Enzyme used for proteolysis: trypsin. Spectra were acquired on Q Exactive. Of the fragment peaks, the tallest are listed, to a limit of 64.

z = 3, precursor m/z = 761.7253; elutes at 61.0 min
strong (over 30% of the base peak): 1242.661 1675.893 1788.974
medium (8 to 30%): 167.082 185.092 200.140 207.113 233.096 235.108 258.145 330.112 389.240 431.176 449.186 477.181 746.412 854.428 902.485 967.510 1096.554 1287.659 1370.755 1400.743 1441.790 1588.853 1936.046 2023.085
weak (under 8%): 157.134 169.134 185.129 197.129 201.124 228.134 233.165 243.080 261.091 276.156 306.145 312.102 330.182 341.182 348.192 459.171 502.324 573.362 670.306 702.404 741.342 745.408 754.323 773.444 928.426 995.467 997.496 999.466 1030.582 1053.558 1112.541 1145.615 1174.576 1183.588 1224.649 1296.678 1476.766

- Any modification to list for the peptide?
  No, there is none to report.

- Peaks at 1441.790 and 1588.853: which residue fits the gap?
  The residue matching the gap of 147.063 is phenylalanine (F), residue mass 147.068.

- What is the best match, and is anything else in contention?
  EMSFISFAKPDKEAEALLEK
Confidence in the match: confident

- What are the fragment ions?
  int(AL-28) (157.13), int(AL) (185.13), int(AK) (200.14), int(IS) (201.12), int(SF-28) (207.11), a2 (233.10), int(SF) (235.11), b2-18 (243.08), y2-18 (258.15), b2 (261.09), y2 (276.16), int(SFA) (306.15), b3-18 (330.11), int(SFI-18) (330.18), int(KPD) (341.18), int(SFI) (348.19), y3 (389.24), b4-18 (477.18), y4 (502.32), y5 (573.36), int(PDKEAE) (670.31), y6 (702.40), y7 (773.44), y8 (902.49), y9 (1030.58), y10 (1145.62), y11-18 (1224.65), y11 (1242.66), y12 (1370.76), y13 (1441.79), y14 (1588.85), y15 (1675.89), y16 (1788.97), y17 (1936.05), y18 (2023.09)

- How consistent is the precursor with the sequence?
  The expected m/z is 761.7241, making the error +1.6 ppm.

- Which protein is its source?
  Putative 5'-nucleotidase (TPHV1_50079, A0A0B7GVV9, Treponema phagedenis), residues 353 to 372 (not unique: other genes encoding it, 1).

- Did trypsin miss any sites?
  Cleavage did not occur after K12; the total is 1.

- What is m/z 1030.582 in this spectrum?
  You are looking at y9 at m/z 1030.582, which corresponds to the last 9 residues (KEAEALLEK), charge 1+.